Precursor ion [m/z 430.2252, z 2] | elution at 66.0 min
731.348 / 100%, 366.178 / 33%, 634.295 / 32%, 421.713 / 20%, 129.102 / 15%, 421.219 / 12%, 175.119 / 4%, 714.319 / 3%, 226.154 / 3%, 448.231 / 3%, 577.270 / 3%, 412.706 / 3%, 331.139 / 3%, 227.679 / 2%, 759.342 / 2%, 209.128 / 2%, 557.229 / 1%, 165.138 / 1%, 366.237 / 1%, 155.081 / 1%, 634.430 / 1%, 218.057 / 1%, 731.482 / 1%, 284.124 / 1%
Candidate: KPGGSSGGGR
P(correct): 90%
Could also be: nothing close
Mods: none | Theoretical neutral mass: 858.4308 Da | Bond coverage: 4 of 9 | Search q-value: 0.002 | From protein: Solute carrier organic anion transporter family member 3A1 (SLCO3A1, Q9UIG8) | Protein positions: 5-14 | Organism: Homo sapiens | Precursor neutral mass: 858.436 Da | Residues whose order the peaks leave open: G4-G9
Ions assigned: 155.081 -> internal PG, 175.119 -> y1, 209.128 -> b2-NH3, 226.154 -> b2, 366.178 -> y9^2+, 421.219 -> precursor-H2O^2+, 421.713 -> precursor-NH3^2+, 577.270 -> y7, 634.295 -> y8, 714.319 -> y9-NH3, 731.348 -> y9

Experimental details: The analysed material came from Homo sapiens. Experimental condition: material: colon biopsy tissue; clinical group: severe ulcerative colitis; treatment: none (no infliximab history). The digestion used trypsin. Fragmentation was carried out by HCD, with Orbitrap Exploris 480 as the instrument.